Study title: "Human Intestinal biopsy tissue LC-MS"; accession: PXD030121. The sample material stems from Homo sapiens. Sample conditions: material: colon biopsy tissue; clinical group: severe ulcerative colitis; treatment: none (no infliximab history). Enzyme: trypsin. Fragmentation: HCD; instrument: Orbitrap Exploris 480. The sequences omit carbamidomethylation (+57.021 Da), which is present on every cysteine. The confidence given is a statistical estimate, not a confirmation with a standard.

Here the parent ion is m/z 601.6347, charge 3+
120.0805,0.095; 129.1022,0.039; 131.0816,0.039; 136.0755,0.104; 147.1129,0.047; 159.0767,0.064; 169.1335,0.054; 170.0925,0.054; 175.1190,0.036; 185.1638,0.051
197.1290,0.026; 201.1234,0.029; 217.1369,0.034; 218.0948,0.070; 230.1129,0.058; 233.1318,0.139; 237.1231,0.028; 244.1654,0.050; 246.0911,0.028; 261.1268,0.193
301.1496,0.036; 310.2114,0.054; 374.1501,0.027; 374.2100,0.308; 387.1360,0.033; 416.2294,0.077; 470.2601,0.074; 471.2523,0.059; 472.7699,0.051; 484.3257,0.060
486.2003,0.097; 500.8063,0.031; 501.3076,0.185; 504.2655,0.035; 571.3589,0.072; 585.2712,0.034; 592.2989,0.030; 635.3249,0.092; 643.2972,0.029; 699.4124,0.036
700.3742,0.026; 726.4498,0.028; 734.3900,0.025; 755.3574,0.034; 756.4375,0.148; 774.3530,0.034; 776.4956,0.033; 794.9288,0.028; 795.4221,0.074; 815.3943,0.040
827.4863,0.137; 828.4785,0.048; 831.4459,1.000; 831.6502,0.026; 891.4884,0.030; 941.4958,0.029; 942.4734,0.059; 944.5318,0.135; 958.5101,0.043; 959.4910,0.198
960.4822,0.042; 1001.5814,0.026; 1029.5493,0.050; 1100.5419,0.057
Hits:
* SAAAVDAGMAMAGQSPVLR | firm, 99%
Mods: none
Elemental formula: C74H127N23O25S2
Intensity explained: 19%
Source protein: Polypyrimidine tract-binding protein 1 (PTBP1, P26599)
Protein positions: 167-185
Residues whose order the peaks leave open: S1-A2, V5-G8, P16-L18
What each peak is: y1 +R = 175.1190, y4 +PVL = 484.3257, y5 +S = 571.3589, y6 +Q = 699.4124, y7 +G = 756.4375, y8 +A = 827.4863, y9 +M = 958.5101, y10 +A = 1029.5493, b2 +SA = 159.0767, b3 +A = 230.1129, b4 +A = 301.1496, b8 = 643.2972, b9 +M = 774.3530, y9-NH3 = 941.4958, y9-NH3(2+) = 471.2523, a2 = 131.0816